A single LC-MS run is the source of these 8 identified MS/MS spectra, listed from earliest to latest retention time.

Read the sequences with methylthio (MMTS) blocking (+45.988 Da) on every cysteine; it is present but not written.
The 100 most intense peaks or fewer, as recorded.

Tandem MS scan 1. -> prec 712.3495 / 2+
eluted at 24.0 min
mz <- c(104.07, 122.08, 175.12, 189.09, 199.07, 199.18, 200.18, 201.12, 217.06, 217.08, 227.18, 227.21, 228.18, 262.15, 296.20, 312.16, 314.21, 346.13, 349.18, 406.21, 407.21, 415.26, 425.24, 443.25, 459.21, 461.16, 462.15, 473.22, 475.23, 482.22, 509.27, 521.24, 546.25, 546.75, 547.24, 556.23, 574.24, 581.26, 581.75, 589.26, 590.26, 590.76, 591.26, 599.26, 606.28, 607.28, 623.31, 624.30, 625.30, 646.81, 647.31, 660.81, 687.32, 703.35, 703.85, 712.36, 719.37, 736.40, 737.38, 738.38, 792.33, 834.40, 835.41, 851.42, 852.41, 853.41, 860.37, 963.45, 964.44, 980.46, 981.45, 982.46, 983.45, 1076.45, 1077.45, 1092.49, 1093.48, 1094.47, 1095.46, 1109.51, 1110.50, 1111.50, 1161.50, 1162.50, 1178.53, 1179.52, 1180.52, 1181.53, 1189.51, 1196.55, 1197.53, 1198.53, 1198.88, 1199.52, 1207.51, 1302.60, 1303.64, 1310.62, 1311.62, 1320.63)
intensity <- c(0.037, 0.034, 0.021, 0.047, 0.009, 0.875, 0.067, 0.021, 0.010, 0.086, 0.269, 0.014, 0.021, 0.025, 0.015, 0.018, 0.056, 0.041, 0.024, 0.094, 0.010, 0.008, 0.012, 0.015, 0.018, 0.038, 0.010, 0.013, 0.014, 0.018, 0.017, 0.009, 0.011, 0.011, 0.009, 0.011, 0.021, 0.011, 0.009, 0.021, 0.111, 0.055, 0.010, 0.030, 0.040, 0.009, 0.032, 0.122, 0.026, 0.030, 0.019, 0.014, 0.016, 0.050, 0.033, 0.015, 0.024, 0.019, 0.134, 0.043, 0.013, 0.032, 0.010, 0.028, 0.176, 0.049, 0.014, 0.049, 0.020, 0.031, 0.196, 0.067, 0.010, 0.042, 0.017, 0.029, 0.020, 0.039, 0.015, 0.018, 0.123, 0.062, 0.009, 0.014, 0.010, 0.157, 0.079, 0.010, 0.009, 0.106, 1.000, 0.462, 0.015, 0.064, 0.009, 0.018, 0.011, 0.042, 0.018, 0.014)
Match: LSLEFFEDIPVD (prob. 90%)
Fragment annotation:
- 201.12: b2
- 296.20: b3-H2O
- 312.16: y3-H2O
- 314.21: b3
- 415.26: a4
- 425.24: b4-H2O
- 443.25: b4
- 687.32: y6
- 703.35: parent-H2O 2+
- 703.85: parent-H2O 2+ M+1
- 719.37: b6-H2O
- 737.38: b6
- 738.38: b6 M+1
- 834.40: y7
- 835.41: y7 M+1
- 963.45: b8-H2O
- 964.44: b8-H2O M+1
- 981.45: b8
- 982.46: b8 M+1
- 1092.49: y9-H2O
- 1110.50: y9
- 1111.50: y9 M+1
- 1310.62: y11
- 1311.62: y11 M+1

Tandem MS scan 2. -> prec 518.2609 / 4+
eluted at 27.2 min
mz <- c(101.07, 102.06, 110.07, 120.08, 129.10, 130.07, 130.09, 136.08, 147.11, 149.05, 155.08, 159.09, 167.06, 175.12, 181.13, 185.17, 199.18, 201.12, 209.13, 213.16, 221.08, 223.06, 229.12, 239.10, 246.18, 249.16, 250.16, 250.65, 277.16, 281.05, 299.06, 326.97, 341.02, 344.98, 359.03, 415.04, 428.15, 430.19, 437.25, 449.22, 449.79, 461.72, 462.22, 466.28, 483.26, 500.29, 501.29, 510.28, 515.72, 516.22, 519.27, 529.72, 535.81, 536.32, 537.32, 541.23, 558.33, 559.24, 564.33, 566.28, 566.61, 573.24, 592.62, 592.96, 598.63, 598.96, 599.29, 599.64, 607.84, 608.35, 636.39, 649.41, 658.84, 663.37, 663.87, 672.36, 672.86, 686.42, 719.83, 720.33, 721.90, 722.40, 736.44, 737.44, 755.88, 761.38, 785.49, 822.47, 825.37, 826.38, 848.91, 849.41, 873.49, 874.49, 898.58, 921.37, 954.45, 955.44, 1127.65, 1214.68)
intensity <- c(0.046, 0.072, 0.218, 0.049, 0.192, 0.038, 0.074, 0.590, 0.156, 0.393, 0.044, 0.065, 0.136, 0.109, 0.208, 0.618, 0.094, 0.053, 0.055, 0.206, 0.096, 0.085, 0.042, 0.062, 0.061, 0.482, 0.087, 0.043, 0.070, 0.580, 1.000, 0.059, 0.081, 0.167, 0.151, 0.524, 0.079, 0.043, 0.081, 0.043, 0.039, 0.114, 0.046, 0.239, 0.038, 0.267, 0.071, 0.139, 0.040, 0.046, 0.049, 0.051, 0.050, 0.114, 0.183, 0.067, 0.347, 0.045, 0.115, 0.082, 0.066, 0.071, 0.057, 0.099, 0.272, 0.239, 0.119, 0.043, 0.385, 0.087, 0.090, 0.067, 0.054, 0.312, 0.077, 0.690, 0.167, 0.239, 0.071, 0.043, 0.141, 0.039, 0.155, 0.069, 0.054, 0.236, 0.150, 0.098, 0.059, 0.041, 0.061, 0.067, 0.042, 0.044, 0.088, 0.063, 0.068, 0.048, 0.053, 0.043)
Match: YIPGEGHDAQEHSIVYVR (prob. 90%)
Fragment annotation:
- 101.07: immonium Q
- 102.06: immonium E
- 110.07: immonium H
- 136.08: immonium Y
- 175.12: y1
- 249.16: a2
- 250.16: a2 M+1
- 277.16: b2
- 437.25: y3
- 449.22: y16 4+
- 461.72: b9-H2O 2+
- 462.22: b9-H2O 2+ M+1
- 536.32: y4
- 566.28: y15 3+
- 566.61: y15 3+ M+1
- 598.63: y16 3+
- 598.96: y16 3+ M+1
- 599.29: y16 3+ M+2
- 649.41: y5
- 658.84: y11 2+
- 736.44: y6
- 737.44: y6 M+1
- 755.88: y13 2+
- 848.91: y15 2+
- 849.41: y15 2+ M+1
- 873.49: y7
- 874.49: y7 M+1

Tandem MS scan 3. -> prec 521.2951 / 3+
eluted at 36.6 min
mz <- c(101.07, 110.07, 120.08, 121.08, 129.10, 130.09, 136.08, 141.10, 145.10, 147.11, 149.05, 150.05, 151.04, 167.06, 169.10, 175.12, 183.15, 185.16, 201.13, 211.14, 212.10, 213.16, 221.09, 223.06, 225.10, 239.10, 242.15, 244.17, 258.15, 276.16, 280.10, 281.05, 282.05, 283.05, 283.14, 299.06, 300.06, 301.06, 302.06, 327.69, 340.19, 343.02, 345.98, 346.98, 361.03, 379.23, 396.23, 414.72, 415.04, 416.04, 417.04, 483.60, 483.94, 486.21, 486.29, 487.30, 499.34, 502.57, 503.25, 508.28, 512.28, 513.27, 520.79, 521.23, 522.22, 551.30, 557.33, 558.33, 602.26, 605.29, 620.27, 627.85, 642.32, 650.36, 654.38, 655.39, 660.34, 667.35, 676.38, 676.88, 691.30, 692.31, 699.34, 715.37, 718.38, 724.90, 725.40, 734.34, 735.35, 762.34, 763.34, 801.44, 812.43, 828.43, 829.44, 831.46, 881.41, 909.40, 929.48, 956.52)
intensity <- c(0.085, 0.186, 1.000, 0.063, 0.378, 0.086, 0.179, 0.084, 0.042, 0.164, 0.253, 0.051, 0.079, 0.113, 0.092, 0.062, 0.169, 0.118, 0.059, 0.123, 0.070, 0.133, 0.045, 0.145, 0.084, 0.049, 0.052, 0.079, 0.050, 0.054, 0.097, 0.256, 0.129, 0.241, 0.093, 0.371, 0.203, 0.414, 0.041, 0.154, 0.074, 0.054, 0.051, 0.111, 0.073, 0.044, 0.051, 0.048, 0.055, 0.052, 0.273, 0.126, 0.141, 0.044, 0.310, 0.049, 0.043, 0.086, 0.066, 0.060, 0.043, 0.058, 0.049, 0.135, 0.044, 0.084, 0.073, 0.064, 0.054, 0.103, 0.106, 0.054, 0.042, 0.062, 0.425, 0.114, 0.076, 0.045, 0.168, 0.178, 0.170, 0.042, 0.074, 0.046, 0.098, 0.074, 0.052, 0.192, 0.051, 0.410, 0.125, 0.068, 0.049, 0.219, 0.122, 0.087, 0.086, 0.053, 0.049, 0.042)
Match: LPPNALKPAFGPPDK (prob. 95%)
Fragment annotation:
- 120.08: immonium F
- 121.08: immonium F M+1
- 129.10: y1-H2O
- 130.09: y1-NH3
- 147.11: y1
- 183.15: a2
- 211.14: b2
- 283.14: internal PNA
- 396.23: internal PNAL
- 414.72: y8 2+
- 483.60: y14 3+
- 483.94: y14 3+ M+1
- 513.27: y5
- 627.85: y12 2+
- 642.32: y6-H2O
- 660.34: y6
- 676.38: y13 2+
- 676.88: y13 2+ M+1
- 724.90: y14 2+
- 725.40: y14 2+ M+1
- 828.43: y8
- 829.44: y8 M+1
- 956.52: y9

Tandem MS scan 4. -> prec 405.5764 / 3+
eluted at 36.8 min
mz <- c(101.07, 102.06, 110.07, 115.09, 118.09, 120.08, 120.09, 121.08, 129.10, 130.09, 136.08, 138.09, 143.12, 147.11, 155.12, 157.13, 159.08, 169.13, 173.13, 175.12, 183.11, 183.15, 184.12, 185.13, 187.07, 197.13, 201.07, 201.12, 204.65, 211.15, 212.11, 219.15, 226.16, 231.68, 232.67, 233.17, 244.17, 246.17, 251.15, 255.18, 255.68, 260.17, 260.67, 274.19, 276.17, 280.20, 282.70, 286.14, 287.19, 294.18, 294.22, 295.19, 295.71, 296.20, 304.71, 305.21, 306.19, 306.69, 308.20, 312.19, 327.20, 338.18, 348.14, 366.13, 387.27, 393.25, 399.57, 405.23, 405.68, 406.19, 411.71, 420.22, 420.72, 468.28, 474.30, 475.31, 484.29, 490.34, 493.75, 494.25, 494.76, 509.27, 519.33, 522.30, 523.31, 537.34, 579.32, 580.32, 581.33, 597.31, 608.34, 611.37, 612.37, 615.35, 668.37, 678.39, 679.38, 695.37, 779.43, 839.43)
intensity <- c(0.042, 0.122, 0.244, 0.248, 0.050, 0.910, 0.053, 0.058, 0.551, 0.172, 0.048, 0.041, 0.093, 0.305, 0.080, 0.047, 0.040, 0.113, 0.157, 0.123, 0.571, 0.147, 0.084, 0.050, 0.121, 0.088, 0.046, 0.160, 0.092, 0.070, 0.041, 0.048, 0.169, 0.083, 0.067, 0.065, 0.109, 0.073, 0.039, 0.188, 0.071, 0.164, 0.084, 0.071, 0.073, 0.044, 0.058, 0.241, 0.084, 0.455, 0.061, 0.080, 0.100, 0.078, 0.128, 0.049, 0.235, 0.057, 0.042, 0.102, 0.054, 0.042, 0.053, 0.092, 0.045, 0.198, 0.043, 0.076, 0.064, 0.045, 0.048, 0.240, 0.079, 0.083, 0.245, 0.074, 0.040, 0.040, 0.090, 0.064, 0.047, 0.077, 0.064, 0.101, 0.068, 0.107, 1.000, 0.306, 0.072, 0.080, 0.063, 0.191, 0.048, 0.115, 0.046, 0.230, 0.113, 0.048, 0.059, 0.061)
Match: PKPLTVGEVFK (prob. 99%)
Fragment annotation:
- 102.06: immonium E
- 120.08: immonium F
- 121.08: immonium F M+1
- 129.10: y1-H2O
- 130.09: y1-NH3
- 147.11: y1
- 197.13: y3 2+
- 226.16: b2
- 260.17: b5-H2O 2+
- 260.67: b5-H2O 2+ M+1
- 276.17: y2-H2O
- 286.14: internal VGE
- 294.18: y2
- 295.19: y2 M+1
- 306.19: b3-NH3
- 312.19: internal PLT
- 393.25: y3
- 399.57: parent-H2O 3+
- 468.28: internal PLTVG
- 519.33: b5-H2O
- 522.30: y4
- 523.31: y4 M+1
- 537.34: b5
- 579.32: y5
- 580.32: y5 M+1
- 581.33: y5 M+2
- 678.39: y6
- 679.38: y6 M+1
- 779.43: y7

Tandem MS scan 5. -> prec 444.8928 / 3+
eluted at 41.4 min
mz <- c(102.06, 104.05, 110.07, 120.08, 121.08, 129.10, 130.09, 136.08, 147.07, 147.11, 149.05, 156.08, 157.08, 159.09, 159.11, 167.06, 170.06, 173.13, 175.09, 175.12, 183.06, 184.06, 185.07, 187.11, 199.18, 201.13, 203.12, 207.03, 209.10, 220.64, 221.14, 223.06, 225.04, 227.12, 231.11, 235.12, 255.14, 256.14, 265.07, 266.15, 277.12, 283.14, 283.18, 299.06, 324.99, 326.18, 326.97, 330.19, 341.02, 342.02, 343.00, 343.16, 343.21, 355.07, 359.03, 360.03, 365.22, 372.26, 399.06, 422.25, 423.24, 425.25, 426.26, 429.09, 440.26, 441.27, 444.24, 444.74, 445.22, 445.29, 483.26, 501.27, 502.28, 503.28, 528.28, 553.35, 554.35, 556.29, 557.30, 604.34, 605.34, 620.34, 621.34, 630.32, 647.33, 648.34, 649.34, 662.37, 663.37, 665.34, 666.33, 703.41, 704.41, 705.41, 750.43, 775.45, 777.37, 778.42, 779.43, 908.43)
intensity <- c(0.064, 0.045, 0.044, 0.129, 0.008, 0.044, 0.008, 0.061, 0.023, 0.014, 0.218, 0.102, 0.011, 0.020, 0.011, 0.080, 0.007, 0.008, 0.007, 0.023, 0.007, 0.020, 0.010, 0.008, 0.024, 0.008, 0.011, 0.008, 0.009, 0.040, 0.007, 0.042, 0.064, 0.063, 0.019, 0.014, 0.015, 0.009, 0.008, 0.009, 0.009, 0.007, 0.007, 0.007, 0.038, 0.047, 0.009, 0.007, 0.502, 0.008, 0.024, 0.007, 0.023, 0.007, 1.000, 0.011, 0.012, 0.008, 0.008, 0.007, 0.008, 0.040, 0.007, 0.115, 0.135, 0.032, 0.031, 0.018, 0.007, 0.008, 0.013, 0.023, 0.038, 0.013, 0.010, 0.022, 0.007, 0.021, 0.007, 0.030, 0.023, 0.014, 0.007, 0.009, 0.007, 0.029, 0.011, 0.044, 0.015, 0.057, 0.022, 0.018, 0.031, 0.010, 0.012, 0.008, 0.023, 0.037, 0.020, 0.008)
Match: KLDGSFEMVVAH (prob. 98%)
Fragment annotation:
- 102.06: immonium E
- 104.05: immonium M
- 110.07: immonium H
- 120.08: immonium F
- 121.08: immonium F M+1
- 156.08: y1
- 209.10: y2-H2O
- 227.12: y2
- 326.18: y3
- 425.25: y4
- 426.26: y4 M+1
- 483.26: b5-H2O
- 501.27: b5
- 556.29: y5
- 557.30: y5 M+1
- 620.34: a6
- 621.34: a6 M+1
- 630.32: b6-H2O
- 648.34: b6
- 649.34: b6 M+1
- 777.37: b7
- 908.43: b8

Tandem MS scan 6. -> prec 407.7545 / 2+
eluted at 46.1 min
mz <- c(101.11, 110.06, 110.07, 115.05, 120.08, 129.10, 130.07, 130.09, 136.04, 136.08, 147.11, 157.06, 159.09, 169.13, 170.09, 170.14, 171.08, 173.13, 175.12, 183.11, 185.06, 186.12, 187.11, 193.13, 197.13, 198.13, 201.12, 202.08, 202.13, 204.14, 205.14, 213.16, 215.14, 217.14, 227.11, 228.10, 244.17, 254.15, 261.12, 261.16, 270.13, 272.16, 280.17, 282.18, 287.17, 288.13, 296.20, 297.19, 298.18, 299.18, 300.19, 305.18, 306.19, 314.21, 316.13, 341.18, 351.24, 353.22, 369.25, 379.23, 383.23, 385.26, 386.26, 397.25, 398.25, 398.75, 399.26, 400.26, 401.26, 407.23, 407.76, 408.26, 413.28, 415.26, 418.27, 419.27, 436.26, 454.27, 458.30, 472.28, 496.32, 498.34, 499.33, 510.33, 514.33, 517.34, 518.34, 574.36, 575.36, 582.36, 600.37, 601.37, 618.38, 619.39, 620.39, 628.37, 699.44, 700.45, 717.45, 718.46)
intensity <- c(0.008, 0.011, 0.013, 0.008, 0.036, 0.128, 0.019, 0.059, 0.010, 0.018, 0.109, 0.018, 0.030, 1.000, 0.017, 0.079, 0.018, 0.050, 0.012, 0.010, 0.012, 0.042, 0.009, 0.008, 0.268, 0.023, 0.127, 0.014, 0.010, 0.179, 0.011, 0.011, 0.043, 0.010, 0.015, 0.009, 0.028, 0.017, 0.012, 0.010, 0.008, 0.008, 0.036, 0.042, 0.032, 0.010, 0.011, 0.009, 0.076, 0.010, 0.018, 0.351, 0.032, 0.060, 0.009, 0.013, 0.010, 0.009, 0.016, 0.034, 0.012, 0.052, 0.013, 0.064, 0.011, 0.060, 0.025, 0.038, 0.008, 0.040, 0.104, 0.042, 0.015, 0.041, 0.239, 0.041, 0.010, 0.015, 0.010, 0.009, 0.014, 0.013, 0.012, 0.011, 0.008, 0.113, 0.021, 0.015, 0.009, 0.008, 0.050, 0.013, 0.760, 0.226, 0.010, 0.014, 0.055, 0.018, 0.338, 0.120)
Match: PVTVLTGK (prob. 99%)
Fragment annotation:
- 101.11: immonium K
- 129.10: y1-H2O
- 130.09: y1-NH3
- 147.11: y1
- 169.13: a2
- 170.14: a2 M+1
- 186.12: y2-H2O
- 187.11: y2-NH3
- 197.13: b2
- 198.13: b2 M+1
- 201.12: y4-NH3 2+
- 204.14: y2
- 205.14: y2 M+1
- 213.16: internal VL
- 215.14: internal LT
- 254.15: internal LTG-H2O
- 272.16: internal LTG
- 280.17: b3-H2O
- 282.18: internal VTV-H2O
- 287.17: y3-H2O
- 296.20: internal TVL-H2O
- 298.18: b3
- 299.18: b3 M+1
- 300.19: internal VTV
- 305.18: y3
- 306.19: y3 M+1
- 314.21: internal TVL
- 369.25: a4
- 379.23: b4-H2O
- 397.25: b4
- 398.25: b4 M+1
- 398.75: parent-H2O 2+
- 399.26: parent-H2O 2+ M+1
- 400.26: y4-H2O
- 407.76: parent 2+
- 408.26: parent 2+ M+1
- 413.28: internal VTVL
- 415.26: internal TVLT
- 418.27: y4
- 419.27: y4 M+1
- 499.33: y5-H2O
- 510.33: b5
- 517.34: y5
- 518.34: y5 M+1
- 600.37: y6-H2O
- 601.37: y6-H2O M+1
- 618.38: y6
- 619.39: y6 M+1
- 620.39: y6 M+2
- 699.44: y7-H2O
- 700.45: y7-H2O M+1
- 717.45: y7
- 718.46: y7 M+1

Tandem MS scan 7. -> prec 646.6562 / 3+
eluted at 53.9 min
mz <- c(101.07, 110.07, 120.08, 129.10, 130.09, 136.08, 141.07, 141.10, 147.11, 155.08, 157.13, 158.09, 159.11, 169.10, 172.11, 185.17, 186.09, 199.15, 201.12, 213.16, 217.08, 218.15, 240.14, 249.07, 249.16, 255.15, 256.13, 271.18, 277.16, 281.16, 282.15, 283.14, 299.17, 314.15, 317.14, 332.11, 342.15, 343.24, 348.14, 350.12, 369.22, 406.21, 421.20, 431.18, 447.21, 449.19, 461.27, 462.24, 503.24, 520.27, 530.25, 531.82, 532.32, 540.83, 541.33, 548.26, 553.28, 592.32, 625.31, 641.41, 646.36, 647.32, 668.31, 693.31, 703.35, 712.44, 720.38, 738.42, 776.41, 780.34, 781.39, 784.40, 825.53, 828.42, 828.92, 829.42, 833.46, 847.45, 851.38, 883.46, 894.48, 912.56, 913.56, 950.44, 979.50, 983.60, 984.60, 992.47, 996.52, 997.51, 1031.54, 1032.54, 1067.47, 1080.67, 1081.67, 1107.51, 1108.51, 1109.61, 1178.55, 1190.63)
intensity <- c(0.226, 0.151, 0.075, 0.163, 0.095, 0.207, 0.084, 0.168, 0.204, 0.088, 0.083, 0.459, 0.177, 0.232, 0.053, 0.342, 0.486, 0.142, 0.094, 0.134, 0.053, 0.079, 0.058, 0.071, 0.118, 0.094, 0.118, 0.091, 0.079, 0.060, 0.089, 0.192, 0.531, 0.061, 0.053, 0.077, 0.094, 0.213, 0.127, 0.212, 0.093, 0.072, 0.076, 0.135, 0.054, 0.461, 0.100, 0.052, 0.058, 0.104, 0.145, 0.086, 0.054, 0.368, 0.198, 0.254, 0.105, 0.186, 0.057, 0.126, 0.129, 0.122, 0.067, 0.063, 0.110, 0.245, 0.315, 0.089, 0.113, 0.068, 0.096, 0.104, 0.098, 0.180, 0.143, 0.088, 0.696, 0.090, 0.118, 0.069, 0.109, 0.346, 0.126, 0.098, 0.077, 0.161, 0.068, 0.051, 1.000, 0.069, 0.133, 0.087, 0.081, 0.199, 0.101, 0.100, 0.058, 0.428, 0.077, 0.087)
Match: PGQPDANNIHLIDFGMAK (prob. 90%)
Fragment annotation:
- 101.07: immonium Q
- 110.07: immonium H
- 120.08: immonium F
- 129.10: y1-H2O
- 130.09: y1-NH3
- 147.11: y1
- 155.08: b2
- 201.12: y2-NH3
- 218.15: y2
- 255.15: a3
- 283.14: b3
- 406.21: y4
- 553.28: y5
- 668.31: y6
- 781.39: y7
- 828.42: y15 2+
- 828.92: y15 2+ M+1
- 829.42: y15 2+ M+2
- 894.48: y8
- 1031.54: y9
- 1032.54: y9 M+1

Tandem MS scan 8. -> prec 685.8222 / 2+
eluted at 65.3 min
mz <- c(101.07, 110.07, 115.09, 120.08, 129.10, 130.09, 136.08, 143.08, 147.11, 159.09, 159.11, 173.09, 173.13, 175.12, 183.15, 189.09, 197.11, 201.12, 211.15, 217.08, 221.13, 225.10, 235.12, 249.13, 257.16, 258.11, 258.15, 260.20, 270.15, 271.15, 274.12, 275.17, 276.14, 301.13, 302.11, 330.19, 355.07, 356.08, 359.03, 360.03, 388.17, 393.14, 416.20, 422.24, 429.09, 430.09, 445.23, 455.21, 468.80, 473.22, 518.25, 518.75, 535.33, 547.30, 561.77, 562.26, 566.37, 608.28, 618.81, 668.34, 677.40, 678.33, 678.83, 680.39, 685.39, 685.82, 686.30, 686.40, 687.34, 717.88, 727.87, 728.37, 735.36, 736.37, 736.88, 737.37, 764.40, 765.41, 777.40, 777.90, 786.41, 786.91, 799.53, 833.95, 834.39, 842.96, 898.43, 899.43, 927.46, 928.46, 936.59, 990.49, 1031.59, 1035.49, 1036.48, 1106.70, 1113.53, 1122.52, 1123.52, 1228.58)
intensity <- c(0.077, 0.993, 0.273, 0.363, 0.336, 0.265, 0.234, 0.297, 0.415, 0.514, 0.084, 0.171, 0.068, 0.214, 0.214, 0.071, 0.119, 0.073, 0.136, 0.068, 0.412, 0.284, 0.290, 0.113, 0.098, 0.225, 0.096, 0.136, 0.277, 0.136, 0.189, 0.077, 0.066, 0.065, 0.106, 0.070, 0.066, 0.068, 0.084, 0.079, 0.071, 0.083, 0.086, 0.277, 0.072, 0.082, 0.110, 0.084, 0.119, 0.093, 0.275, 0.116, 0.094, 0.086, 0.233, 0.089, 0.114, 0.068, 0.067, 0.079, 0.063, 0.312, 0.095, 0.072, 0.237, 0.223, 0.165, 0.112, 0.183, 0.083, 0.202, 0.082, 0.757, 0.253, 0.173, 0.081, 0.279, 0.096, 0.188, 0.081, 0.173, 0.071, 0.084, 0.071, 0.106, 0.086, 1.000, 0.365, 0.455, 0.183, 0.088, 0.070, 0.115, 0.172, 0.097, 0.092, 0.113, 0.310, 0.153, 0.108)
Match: AADWYNDIFQK (prob. 99%)
Fragment annotation:
- 101.07: immonium Q
- 115.09: a2
- 120.08: immonium F
- 129.10: y1-H2O
- 130.09: y1-NH3
- 136.08: immonium Y
- 143.08: b2
- 147.11: y1
- 159.09: immonium W
- 257.16: y2-H2O
- 258.11: b3
- 258.15: y2-NH3
- 275.17: y2
- 393.14: internal YND
- 422.24: y3
- 535.33: y4
- 685.82: parent 2+
- 764.40: y6
- 765.41: y6 M+1
- 927.46: y7
- 928.46: y7 M+1
- 1228.58: y9

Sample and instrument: This sample is of Saccharomyces cerevisiae origin. The sample: material: mitochondria; method: Orbitrap Exploris 480, DDA positive mode. The sample was digested using trypsin.